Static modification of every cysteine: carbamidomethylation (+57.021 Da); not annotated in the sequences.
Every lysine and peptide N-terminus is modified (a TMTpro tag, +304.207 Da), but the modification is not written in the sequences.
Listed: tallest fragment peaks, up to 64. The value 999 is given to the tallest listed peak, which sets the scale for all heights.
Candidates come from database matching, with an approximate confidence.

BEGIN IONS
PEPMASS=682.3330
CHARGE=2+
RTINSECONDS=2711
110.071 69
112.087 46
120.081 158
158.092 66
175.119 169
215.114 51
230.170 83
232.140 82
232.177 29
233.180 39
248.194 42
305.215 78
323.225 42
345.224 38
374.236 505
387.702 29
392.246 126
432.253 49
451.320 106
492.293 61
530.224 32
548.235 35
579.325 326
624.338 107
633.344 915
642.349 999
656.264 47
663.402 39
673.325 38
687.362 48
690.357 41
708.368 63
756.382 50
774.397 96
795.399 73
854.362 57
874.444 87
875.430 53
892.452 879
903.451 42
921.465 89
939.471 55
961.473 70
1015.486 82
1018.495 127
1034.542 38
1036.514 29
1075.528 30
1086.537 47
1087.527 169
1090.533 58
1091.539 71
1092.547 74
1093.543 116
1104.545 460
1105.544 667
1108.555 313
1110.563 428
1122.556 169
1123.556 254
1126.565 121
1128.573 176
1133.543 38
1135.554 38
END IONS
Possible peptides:
1) S(+79.97)PSESFIGR	near certain, 99%
Mass error: +0.7 ppm; Matched intensity: 37%; Backbone bonds with an ion: 8 of 8; Organism: Homo sapiens; Neutral mass: 1362.651 Da; Residues whose order the peaks leave open: none
Peak annotations:
ion	m/z
precursor-98^2+	633.34
y8	892.45
y5	579.33
y1	175.12
Imm-F	120.08
b5-98	774.40
b6-98	921.47
y8-18	874.44
y2	232.14
tag ion	305.22
y7	795.40
y1-17	158.09
y6	708.37
y4	492.29
b5-18	854.36
y8-17	875.43
y2-17	215.11
b4-98	687.36
Imm-R-17	112.09
y6-18	690.36
precursor-18^2+	673.33
b7-98	1034.54
y3	345.22
int PSESF	548.24

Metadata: The sample analysed here came from Homo sapiens. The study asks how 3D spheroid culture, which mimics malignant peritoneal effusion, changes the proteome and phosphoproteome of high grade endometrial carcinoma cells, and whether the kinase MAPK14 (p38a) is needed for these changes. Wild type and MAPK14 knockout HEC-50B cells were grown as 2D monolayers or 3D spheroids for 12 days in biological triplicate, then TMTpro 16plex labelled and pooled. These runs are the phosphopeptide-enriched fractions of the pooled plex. Conditions of this sample: strain: HEC-50B; material: cells; time: 12 days culture; extract: phosphopeptides (Fe-NTA enrichment); mixed conditions: wild type and MAPK14 knockout, 2D monolayer and 3D spheroid; fraction: 3. Proteolysis was carried out with trypsin. Acquisition details: instrument Orbitrap Exploris 480, fragmentation HCD.